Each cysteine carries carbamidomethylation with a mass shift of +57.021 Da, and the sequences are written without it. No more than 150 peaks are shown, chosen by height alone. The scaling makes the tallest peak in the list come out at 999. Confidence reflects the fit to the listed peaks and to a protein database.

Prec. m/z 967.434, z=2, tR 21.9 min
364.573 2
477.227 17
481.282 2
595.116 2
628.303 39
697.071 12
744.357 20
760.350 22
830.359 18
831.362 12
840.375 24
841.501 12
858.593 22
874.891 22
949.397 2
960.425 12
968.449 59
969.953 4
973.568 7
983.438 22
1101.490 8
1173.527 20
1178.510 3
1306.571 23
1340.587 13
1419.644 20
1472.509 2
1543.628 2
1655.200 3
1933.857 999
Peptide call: WAQELQESEAEGVENSK (60%); else none of these (40%)
Matched peaks:
* 477.227 = y4
* 628.303 = b5
* 744.357 = y7-H2O
* 830.359 = y15-NH3^2
* 1101.490 = b9
* 1178.510 = y11
* 1306.571 = y12
* 1340.587 = b12-H2O
* 1419.644 = y13

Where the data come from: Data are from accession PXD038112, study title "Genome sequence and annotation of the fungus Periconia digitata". Species sampled: Periconia digitata. The proteins were cleaved with trypsin. Spectrometer: timsTOF Pro.